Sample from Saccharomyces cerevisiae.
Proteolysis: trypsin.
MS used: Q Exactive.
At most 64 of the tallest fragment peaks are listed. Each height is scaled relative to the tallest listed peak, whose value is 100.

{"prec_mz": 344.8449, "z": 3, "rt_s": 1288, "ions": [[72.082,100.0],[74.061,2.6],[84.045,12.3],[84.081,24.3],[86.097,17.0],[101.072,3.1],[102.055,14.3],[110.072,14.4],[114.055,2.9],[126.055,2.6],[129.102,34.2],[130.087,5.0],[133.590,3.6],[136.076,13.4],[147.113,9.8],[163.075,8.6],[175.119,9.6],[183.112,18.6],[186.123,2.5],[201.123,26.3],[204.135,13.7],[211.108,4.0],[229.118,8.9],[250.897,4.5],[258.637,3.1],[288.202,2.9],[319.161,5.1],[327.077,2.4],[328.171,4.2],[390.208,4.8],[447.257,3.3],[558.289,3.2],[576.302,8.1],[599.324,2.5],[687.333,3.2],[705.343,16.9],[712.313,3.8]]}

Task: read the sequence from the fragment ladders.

The precursor ion (m/z 344.8449, charge 3+) has a neutral mass of 1031.513 Da.

We read the y series from the C-terminus, starting from water plus a proton (19.018):
y1 147.113: +128.095 = K
y2 204.135: +57.022 = G
y3 319.161: +115.026 = D
y4 447.257: +128.096 = K
y5 576.302: +129.045 = E
y6 705.343: +129.041 = E
Interval from the last y ion to the full peptide (MH+): 327.18 = a gap, left open

What the steps support is <gap 327.18>EEKDGK; they leave the rest open.

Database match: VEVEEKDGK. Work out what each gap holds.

- VEV: calculated 327.179, observed 327.18
Peptide mass: 1031.514 Da (calculated).

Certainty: confident
Marked peaks:
147.11 y1
74.06 y1 2+
204.14 y2
319.16 y3
447.26 y4
576.30 y5
705.34 y6
229.12 b2
129.10 y1-H2O
130.09 y1-NH3
186.12 y2-H2O
558.29 y5-H2O
687.33 y6-H2O
211.11 b2-H2O
201.12 a2
72.08 immonium V
84.05 immonium E-H2O
84.08 immonium K-NH3
102.06 immonium E